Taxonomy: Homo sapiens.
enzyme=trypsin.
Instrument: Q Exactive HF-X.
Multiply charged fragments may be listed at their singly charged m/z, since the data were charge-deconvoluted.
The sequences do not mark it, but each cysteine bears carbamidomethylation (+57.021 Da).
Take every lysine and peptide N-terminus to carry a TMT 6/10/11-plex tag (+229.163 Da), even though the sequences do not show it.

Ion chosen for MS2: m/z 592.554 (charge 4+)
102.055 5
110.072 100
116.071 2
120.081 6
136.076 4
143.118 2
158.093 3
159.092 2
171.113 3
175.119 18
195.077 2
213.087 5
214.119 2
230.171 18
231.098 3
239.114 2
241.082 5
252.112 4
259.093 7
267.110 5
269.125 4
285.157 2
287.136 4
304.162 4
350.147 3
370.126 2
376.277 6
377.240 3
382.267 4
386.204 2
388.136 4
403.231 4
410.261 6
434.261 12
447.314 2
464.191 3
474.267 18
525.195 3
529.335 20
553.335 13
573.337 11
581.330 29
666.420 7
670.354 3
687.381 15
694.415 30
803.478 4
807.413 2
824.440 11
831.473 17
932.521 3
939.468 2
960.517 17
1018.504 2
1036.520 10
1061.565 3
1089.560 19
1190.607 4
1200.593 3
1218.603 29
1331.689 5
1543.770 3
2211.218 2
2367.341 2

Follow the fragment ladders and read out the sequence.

The precursor appears at m/z 592.554 with charge 4+; its neutral mass is 2366.187 Da.

The y ions, taken from the C-terminus, build up from water plus a proton (19.018):
y1 175.119: +156.101 = R
y2 304.162: +129.043 = E
y3 403.231: +99.069 = V
y4 474.267: +71.036 = A
y5 573.337: +99.070 = V
y6 687.381: +114.044 = N
y7 824.440: +137.059 = H
y8 939.468: +115.028 = D
y9 1036.520: +97.052 = P
Gap between the last y ion and the whole peptide (MH+): 1330.67 = a stretch of undetermined residues

Beginning at a proton (1.007), read the b ions from the N-terminus:
b1 377.240: +376.233 = F with the terminal +229.16
b2 434.261: +57.021 = G
b3 581.330: +147.069 = F
b4 694.415: +113.085 = L/I
b5 831.473: +137.058 = H
b6 960.517: +129.044 = E
b7 1089.560: +129.043 = E
b8 1218.603: +129.043 = E
b9 1331.689: +113.086 = L/I
b11 1543.770: +212.081 = a gap (could be D + P, in either order)

The spectrum matches FGFLHEEELPDHNVAVER, whose calculated mass is 2366.186 Da. Note that the steps do not separate L from I.

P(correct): 0.99
What each peak is:
immonium E	102.055
immonium H	110.072
immonium F	120.081
VA-CO internal	143.118
y1-NH3	158.093
VA internal	171.113
y1	175.119
PD internal	213.087
NV internal	214.119
cleaved tag	230.171
EE-CO internal	231.098
HE-CO internal	239.114
EE-H2O internal	241.082
HN internal	252.112
EE internal	259.093
HE internal	267.110
NVA internal	285.157
y2-NH3	287.136
y2	304.162
PDH internal	350.147
EEE-H2O internal	370.126
b1	377.240
y3-NH3	386.204
EEE internal	388.136
y3	403.231
b2	434.261
PDHN internal	464.191
y4	474.267
HEEE internal	525.195
a3	553.335
y5	573.337
b3	581.330
a4	666.420
y6-NH3	670.354
y6	687.381
b4	694.415
a5	803.478
y7-NH3	807.413
y7	824.440
b5	831.473
a6	932.521
y8	939.468
b6	960.517
y9-H2O	1018.504
y9	1036.520
a7	1061.565
b7	1089.560
a8	1190.607
b8-H2O	1200.593
b8	1218.603
b9	1331.689
b11	1543.770